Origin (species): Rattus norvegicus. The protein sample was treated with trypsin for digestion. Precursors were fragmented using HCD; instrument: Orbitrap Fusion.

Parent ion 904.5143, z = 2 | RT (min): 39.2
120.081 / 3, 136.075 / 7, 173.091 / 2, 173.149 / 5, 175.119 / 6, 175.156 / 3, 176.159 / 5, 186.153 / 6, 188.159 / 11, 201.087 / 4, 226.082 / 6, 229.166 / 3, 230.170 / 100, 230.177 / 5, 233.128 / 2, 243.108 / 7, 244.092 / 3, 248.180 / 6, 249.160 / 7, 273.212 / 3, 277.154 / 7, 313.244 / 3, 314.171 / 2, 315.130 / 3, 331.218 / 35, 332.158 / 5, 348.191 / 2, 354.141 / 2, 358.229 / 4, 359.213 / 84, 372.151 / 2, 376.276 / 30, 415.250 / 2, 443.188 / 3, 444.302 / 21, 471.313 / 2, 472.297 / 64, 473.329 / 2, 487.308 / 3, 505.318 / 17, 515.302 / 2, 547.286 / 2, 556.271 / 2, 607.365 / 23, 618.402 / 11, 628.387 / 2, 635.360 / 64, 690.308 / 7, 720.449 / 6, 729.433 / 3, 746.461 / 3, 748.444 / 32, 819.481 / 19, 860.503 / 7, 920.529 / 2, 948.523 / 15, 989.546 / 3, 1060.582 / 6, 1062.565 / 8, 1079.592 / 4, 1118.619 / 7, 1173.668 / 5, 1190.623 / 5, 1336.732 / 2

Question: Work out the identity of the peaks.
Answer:
136.075 imm(Y)
173.091 int(AE-CO)
201.087 int(AE)
226.082 int(EN-H2O)
230.170 whole tag
243.108 int(NQ)
244.092 int(EN)
249.160 int(LY-CO)
277.154 int(LY)
314.171 int(LAE)
315.130 int(AEN)
331.218 a1
348.191 int(YLA)
354.141 int(ENQ-H2O)
359.213 b1
372.151 int(ENQ)
376.276 y1
443.188 int(AENQ)
444.302 a2
472.297 b2
487.308 y2-H2O
505.318 y2
607.365 a3
618.402 y3
635.360 b3
720.449 a4
729.433 y4-NH3
746.461 y4
748.444 b4
819.481 b5
860.503 y5
920.529 a6
948.523 b6
989.546 y6
1060.582 y7
1062.565 b7
1173.668 y8
1190.623 b8
1336.732 y9

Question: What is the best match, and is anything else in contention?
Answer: [+229.1629]-ELYLAENQIEK[+229.1629]
Estimated confidence: 99%